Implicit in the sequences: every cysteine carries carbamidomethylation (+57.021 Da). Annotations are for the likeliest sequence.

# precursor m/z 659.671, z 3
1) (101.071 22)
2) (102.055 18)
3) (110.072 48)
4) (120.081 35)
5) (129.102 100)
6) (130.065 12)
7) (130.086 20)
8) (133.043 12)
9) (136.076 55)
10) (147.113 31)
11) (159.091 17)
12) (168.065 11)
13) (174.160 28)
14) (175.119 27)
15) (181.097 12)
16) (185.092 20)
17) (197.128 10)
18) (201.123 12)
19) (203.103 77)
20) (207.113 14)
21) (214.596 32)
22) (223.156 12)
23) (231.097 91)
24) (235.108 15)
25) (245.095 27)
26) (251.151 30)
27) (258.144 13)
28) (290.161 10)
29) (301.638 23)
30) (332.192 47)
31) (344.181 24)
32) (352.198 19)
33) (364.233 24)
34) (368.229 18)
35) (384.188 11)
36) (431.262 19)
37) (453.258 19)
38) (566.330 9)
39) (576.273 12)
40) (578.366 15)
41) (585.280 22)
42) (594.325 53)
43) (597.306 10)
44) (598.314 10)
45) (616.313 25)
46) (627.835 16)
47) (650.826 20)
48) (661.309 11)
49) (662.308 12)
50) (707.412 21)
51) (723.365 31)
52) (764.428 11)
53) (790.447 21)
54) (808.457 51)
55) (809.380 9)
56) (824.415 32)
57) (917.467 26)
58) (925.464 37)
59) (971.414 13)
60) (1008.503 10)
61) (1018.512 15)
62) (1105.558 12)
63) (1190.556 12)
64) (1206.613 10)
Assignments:
- 129.102: y1-H2O+
- 231.097: b2+
- 203.103: a2+
- 136.076: imm Y
- 594.325: b5+
- 808.457: b7+
- 110.072: imm H
- 332.192: y3+
- 925.464: y8+
- 824.415: y7+
- 723.365: y6+
- 147.113: y1+
- 251.151: internal-LH
- 245.095: internal-PM(+15.99)
- 344.181: b3+
- 364.233: internal-ILH
- 101.071: imm Q
- 585.280: y10++
- 707.412: b6+
- 790.447: b7-H2O+
- 130.086: y1-NH3+
- 352.198: internal-HLT
- 453.258: b8++
- 431.262: y4+
- 102.055: imm E
- 258.144: y2-NH3+
- 223.156: internal-LH-CO
- 1105.558: y10-CH4SO+
- 576.273: y10-H2O++
- 1008.503: y9-CH4SO+
- 566.330: a5+
Interpretation: TEILHLTPM(+15.99)TTEYVGQK [99%]
Modified residues: oxidation on M9 | Backbone bonds with an ion: 12 of 16 | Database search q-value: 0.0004 | Protein: Thrombospondin-2 (thbs2.S, A0A974HHB2) | Taxon: Xenopus laevis | Observed mass: 1975.991 Da

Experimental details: Derived from Xenopus laevis. Sample details: material: calvaria bone (frontoparietal); time: stage NF60 (metamorphic tadpole). The peptides result from digestion with trypsin. Mass spectrometer: Q Exactive HF-X. Fragmentation method: HCD.